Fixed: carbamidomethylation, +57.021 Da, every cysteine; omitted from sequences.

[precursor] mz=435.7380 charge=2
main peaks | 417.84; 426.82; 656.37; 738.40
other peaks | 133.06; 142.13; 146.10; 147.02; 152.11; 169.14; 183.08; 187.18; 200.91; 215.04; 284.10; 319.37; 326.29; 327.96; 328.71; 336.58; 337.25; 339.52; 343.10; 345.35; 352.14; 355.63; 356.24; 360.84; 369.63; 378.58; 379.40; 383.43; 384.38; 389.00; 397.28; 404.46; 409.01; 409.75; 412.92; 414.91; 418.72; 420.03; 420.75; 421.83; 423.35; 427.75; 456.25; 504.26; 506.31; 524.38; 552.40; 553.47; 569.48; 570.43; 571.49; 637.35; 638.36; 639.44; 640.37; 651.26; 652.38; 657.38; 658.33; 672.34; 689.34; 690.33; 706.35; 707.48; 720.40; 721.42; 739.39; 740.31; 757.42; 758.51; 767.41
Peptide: LTSLHSVN
ID confidence: confident
Formula: C37H63N11O13 | Calculated monoisotopic mass: 869.4607 Da | Precursor error: +0.9 ppm | Cleavages seen: 5 of 7 | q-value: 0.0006 | Source protein: Uncharacterized protein YtmB (ytmB, O34365) | Neutral mass: 869.461 Da
Peaks accounted for: y1 133.06, a2 187.18, b2 or y2-NH3 215.04, y6 2+ 328.71, p-H2O 2+ 426.82, y4 456.25, a5 524.38, y5 569.48, y5 13C 570.43, y6 656.37, y6 13C 657.38, b7-H2O 720.40, b7-H2O 13C 721.42, b7 738.40, y7 757.42, y7 13C 758.51

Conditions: This sample is of Bacillus subtilis subsp. subtilis str. 168 origin. Sample conditions: strain: 168 trp+; material: cells (intracellular proteins); extract: Lys-C digest; method: LTQ Orbitrap Elite, CID. Fragmentation by CID. Fragment masses are of low resolution, good to about 0.5 m/z.